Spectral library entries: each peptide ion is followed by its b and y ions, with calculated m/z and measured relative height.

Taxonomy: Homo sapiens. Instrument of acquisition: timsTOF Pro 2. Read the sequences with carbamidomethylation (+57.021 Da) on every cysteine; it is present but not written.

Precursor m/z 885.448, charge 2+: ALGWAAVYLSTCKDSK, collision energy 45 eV
242.150 ... 76 b3; 349.172 ... 100 y3; 428.229 ... 72 b4; 499.266 ... 46 b5; 570.303 ... 83 b6; 637.297 ... 48 y5
669.372 ... 62 b7; 738.345 ... 42 y6; 825.377 ... 56 y7; 832.435 ... 48 b8; 938.461 ... 80 y8; 945.519 ... 43 b9
1101.525 ... 44 y9; 1200.593 ... 26 y10; 1271.630 ... 99 y11; 1342.667 ... 65 y12; 1536.752 ... 10 b14

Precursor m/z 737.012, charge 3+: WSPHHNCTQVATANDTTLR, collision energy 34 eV
481.749 ... 42 y9 2+; 490.298 ... 34 y4; 510.709 ... 23 b8 2+; 531.283 ... 66 y10 2+; 574.738 ... 56 b9 2+; 605.325 ... 47 y5
624.272 ... 51 b10 2+; 645.289 ... 28 b5; 645.836 ... 57 y12 2+; 659.791 ... 38 b11 2+; 710.315 ... 67 b12 2+; 719.368 ... 31 y6
745.833 ... 71 b13 2+; 790.405 ... 28 y7; 860.368 ... 58 b15 2+; 891.453 ... 13 y8; 919.363 ... 100 b7; 962.490 ... 37 y9
968.458 ... 52 y17 2+; 1020.410 ... 39 b8; 1061.559 ... 28 y10; 1148.469 ... 7 b9; 1189.617 ... 36 y11; 1247.537 ... 28 b10

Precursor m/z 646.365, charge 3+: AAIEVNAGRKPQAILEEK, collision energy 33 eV
276.155 ... 62 y2; 385.208 ... 28 b4; 464.261 ... 92 y8 2+; 484.277 ... 62 b5; 518.282 ... 63 y4; 528.308 ... 47 y9 2+
598.320 ... 55 b6; 631.366 ... 53 y5; 634.870 ... 16 y11 2+; 670.388 ... 68 y12 2+; 702.403 ... 46 y6; 727.410 ... 75 y13 2+
776.944 ... 100 y14 2+; 830.462 ... 59 y7; 831.470 ... 41 b16 2+; 841.465 ... 60 y15 2+; 895.992 ... 33 b17 2+; 898.007 ... 49 y16 2+
927.515 ... 26 y8; 933.526 ... 71 y17 2+; 1010.574 ... 57 b10; 1268.732 ... 44 y11

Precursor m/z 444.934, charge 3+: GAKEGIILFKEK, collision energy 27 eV
276.155 ... 23 y2; 276.163 ... 17 y4 2+; 386.203 ... 30 b4; 389.247 ... 31 y6 2+; 404.250 ... 53 y3; 443.225 ... 17 b5
529.324 ... 18 b10 2+; 538.821 ... 31 y9 2+; 551.319 ... 52 y4; 556.309 ... 80 b6; 593.845 ... 71 b11 2+; 602.869 ... 39 y10 2+
664.403 ... 100 y5; 669.393 ... 37 b7; 777.487 ... 30 y6; 782.477 ... 35 b8; 947.592 ... 17 y8; 1076.635 ... 10 y9

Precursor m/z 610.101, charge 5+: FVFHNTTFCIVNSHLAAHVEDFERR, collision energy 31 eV
331.220 ... 53 y2; 424.208 ... 51 b7 2+; 426.204 ... 38 y6 2+; 531.271 ... 45 b4; 579.786 ... 44 y9 2+; 607.331 ... 33 y4
615.305 ... 54 y10 2+; 645.314 ... 6 b5; 671.847 ... 66 y11 2+; 722.358 ... 27 y5; 740.376 ... 72 y12 2+; 740.856 ... 33 b12 2+
746.362 ... 52 b6; 783.892 ... 100 y13 2+; 784.372 ... 70 b13 2+; 840.914 ... 47 y14 2+; 847.410 ... 43 b7; 851.401 ... 28 y6
890.448 ... 35 y15 2+; 946.990 ... 29 y16 2+; 994.478 ... 30 b8; 1027.005 ... 29 y17 2+; 1100.539 ... 27 y18 2+

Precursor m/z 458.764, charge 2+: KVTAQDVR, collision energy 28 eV
274.187 ... 40 y2; 329.218 ... 17 b3; 400.255 ... 26 b4; 517.273 ... 26 y4; 588.310 ... 33 y5; 643.341 ... 18 b6
689.358 ... 100 y6; 742.409 ... 8 b7; 788.426 ... 29 y7

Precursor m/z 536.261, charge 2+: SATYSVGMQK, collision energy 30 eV
260.124 ... 6 b3; 463.233 ... 86 y4; 510.219 ... 58 b5; 562.302 ... 51 y5; 609.288 ... 59 b6; 649.334 ... 100 y6
812.397 ... 53 y7; 913.445 ... 39 y8; 984.482 ... 41 y9

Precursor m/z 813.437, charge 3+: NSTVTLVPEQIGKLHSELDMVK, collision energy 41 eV
303.130 ... 7 b3; 377.222 ... 16 y3; 402.198 ... 12 b4; 492.249 ... 8 y4; 503.246 ... 22 b5; 536.279 ... 24 y9 2+
600.326 ... 13 y10 2+; 605.333 ... 18 y5; 616.330 ... 17 b6; 685.379 ... 39 y12 2+; 715.398 ... 18 b7; 749.408 ... 17 y13 2+
812.451 ... 18 b8; 813.930 ... 20 y14 2+; 821.407 ... 35 y7; 862.456 ... 100 y15 2+; 911.990 ... 22 y16 2+; 958.466 ... 15 y8
968.532 ... 25 y17 2+; 1019.056 ... 15 y18 2+; 1068.590 ... 32 y19 2+; 1071.550 ... 4 y9; 1119.114 ... 28 y20 2+; 1199.645 ... 7 y10
1256.667 ... 6 y11; 1369.751 ... 7 y12

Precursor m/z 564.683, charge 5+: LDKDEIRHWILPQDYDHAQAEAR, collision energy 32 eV
229.118 ... 32 b2; 246.156 ... 37 y2; 375.199 ... 27 y3; 391.699 ... 41 y7 2+; 446.236 ... 47 y4; 472.240 ... 31 b4
504.267 ... 45 b8 2+; 530.744 ... 45 y9 2+; 574.294 ... 29 y5; 588.257 ... 78 y10 2+; 597.307 ... 100 b9 2+; 645.331 ... 83 y6
652.287 ... 48 y11 2+; 653.849 ... 37 b10 2+; 700.813 ... 43 y12 2+; 710.391 ... 35 b11 2+; 782.390 ... 43 y7; 870.468 ... 28 b7
897.417 ... 16 y8; 1007.527 ... 11 b8; 1060.481 ... 14 y9; 1175.508 ... 17 y10; 1193.606 ... 4 b9; 1303.566 ... 37 y11

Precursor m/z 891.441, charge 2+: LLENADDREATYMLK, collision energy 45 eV
227.175 ... 63 b2; 260.197 ... 87 y2; 541.298 ... 76 b5; 655.348 ... 80 y5; 656.325 ... 83 b6; 726.385 ... 41 y6
1056.496 ... 94 b9; 1126.556 ... 24 y9; 1127.533 ... 100 b10; 1228.580 ... 54 b11; 1241.583 ... 94 y10; 1522.684 ... 81 b13

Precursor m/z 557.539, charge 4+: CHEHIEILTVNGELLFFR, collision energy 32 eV
291.674 ... 100 y4 2+; 298.097 ... 29 b2; 403.666 ... 43 b6 2+; 460.208 ... 41 b7 2+; 469.256 ... 57 y3; 516.750 ... 25 b8 2+
564.198 ... 28 b4; 567.274 ... 27 b9 2+; 582.340 ... 27 y4; 616.808 ... 39 b10 2+; 677.282 ... 10 b5; 695.424 ... 59 y5
702.340 ... 33 b12 2+; 806.325 ... 30 b6; 881.488 ... 33 y7; 919.409 ... 31 b7; 995.531 ... 26 y8; 1032.493 ... 11 b8
1133.541 ... 24 b9

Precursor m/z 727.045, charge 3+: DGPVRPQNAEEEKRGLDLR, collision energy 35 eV
288.203 ... 55 y2; 493.791 ... 15 y8 2+; 525.278 ... 73 b5; 558.312 ... 71 y9 2+; 573.336 ... 69 y5; 658.352 ... 65 y11 2+
715.373 ... 55 y12 2+; 827.929 ... 50 y14 2+; 946.466 ... 75 b17 2+; 1064.512 ... 36 b10; 1322.597 ... 100 b12

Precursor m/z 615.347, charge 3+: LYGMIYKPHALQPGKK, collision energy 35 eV
332.229 ... 43 y3; 429.282 ... 56 y4; 488.290 ... 40 y9 2+; 552.338 ... 42 y10 2+; 557.341 ... 39 y5; 633.870 ... 55 y11 2+
644.350 ... 31 b11 2+; 670.425 ... 56 y6; 690.412 ... 49 y12 2+; 741.462 ... 33 y7; 755.932 ... 69 y13 2+; 784.443 ... 100 y14 2+
785.416 ... 31 b14 2+; 865.974 ... 31 y15 2+; 878.521 ... 63 y8; 975.573 ... 99 y9; 1103.668 ... 12 y10; 1379.816 ... 8 y12

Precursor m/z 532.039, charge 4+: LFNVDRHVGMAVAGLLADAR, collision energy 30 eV
246.156 ... 25 y2; 361.183 ... 48 y3; 375.203 ... 29 b3; 432.220 ... 37 y4; 478.780 ... 51 y10 2+; 491.267 ... 35 b8 2+
519.778 ... 33 b9 2+; 545.304 ... 50 y5; 585.298 ... 62 b10 2+; 589.298 ... 26 b5; 620.816 ... 89 b11 2+; 658.388 ... 35 y6
670.351 ... 56 b12 2+; 705.869 ... 29 b13 2+; 715.410 ... 23 y7; 734.380 ... 100 b14 2+; 745.399 ... 4 b6; 786.447 ... 19 y8
790.922 ... 38 b15 2+; 882.458 ... 25 b7; 981.526 ... 18 b8; 1038.548 ... 12 b9